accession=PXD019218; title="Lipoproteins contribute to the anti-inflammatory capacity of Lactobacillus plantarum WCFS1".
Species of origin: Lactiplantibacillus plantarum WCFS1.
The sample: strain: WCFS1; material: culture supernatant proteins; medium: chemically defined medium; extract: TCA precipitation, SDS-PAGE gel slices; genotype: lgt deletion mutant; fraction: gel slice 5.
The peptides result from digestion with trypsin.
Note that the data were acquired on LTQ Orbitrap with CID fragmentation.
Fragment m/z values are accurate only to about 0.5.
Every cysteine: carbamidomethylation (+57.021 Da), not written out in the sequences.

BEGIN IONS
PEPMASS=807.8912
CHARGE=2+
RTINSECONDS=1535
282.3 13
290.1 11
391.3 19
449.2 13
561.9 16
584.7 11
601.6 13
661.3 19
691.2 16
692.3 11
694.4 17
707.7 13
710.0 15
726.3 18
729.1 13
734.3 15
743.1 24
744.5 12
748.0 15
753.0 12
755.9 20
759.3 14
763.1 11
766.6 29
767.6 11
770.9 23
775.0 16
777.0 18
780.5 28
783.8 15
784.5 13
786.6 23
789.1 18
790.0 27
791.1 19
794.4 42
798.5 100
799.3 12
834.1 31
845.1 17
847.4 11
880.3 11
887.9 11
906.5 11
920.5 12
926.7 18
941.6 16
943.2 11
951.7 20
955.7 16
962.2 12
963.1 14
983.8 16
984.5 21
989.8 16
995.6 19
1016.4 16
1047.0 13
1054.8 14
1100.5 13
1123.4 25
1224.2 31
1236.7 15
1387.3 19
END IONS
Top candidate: NLYTQDSTTEAMIK [almost certain]
Modified residues: none
Elemental formula: C68H111N17O26S
Error: +4.4 ppm
Explained intensity: 17%
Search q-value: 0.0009
Species: Lactiplantibacillus plantarum
Order taken from the database: N1-L2, Q5-D6, S7-K14
Identified fragments:
391.3: y3+ or b3+
694.4: y12++
798.5: precursor-H2O++
880.3: y8+
1123.4: y10+
1224.2: y11+